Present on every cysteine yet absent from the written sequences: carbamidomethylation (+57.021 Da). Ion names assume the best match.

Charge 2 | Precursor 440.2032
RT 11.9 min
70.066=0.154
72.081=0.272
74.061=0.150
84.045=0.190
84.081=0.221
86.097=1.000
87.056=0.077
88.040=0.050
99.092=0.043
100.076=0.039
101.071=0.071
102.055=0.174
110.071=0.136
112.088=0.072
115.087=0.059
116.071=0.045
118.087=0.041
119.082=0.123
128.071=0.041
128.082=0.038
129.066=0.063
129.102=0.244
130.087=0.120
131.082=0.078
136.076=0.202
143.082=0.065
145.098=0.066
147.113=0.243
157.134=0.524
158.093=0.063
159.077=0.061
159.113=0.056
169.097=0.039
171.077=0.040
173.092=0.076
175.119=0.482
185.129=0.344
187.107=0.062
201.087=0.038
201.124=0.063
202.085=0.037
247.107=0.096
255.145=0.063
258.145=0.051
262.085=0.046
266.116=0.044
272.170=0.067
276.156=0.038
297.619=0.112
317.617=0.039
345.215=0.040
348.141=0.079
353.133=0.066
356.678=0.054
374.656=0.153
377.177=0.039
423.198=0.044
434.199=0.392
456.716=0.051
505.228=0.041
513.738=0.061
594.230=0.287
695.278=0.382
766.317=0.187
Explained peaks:
175.119  y1 +R
377.177  y3 +SD
434.199  y4 +G
594.230  y5 +C
297.619  y5(2+)
695.278  y6 +T
348.141  y6(2+)
766.317  y7 +A
185.129  b2 +LA
158.093  y1-17
374.656  y7-18(2+)
157.134  a2
145.098  internal AT-28
173.092  internal AT
262.085  internal TC
74.061  imm(T)
86.097  imm(L/I)
88.040  imm(D)
112.088  imm(R-17)
Sequence: LATCGSDR (near certain)
Modifications: only the fixed ones
Mass error: +0.3 ppm
Explained intensity: 54%
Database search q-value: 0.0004
Source protein: Protein SEC13 homolog (npp-20, Q9N4A7)
Residues: 28-35
Species: Caenorhabditis elegans
Measured neutral mass: 878.392 Da
Order not shown by the fragments: S6-D7

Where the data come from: The study covers Caenorhabditis elegans and Homo sapiens. Enzymatic digestion was performed using trypsin. Instrument = Q Exactive HF; fragmentation = HCD.